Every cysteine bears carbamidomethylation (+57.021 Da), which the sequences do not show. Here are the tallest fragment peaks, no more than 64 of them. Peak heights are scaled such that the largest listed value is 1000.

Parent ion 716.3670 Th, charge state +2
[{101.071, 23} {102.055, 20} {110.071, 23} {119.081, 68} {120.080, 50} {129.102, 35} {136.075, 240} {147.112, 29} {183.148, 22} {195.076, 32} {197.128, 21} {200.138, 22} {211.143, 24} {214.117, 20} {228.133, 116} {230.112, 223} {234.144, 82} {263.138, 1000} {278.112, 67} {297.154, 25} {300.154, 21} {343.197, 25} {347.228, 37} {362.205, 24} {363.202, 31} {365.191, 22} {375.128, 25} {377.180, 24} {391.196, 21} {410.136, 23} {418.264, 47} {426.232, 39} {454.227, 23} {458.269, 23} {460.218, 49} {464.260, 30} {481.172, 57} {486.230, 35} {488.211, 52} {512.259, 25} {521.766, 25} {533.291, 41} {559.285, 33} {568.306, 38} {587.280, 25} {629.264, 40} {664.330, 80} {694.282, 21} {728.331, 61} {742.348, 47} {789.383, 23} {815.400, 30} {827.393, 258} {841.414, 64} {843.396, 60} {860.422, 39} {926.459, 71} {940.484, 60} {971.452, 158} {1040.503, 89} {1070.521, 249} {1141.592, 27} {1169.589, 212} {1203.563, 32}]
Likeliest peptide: TQISEFHQVVPF
Estimated confidence: 0.98
Modified residues: none
Molecular formula: C67H98N16O19
Monoisotopic mass: 1430.7194 Da
Precursor error: +0.0 ppm
Backbone bonds with an ion: 6 of 11
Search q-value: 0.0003
Fragment annotation: {"immonium Q": 101.071, "immonium E": 102.055, "immonium H": 110.071, "immonium F": 120.080, "internal-VP": 197.128, "internal-QV-CO": 200.138, "internal-QV": 228.133, "b2": 230.112, "y2": 263.138, "b3": 343.197, "y3": 362.205, "internal-HQV": 365.191, "internal-HQVV": 464.260, "b8++": 486.230, "internal-FHQV": 512.259, "a7": 815.400, "b7": 843.396, "b8": 971.452, "b9": 1070.521, "a10": 1141.592, "b10": 1169.589}

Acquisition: The sample was sourced from Actinia fragacea. Recorded for this sample: extract: SDT buffer protein extract, trypsin digest. The digesting enzyme was trypsin. Setup: Q Exactive HF, HCD.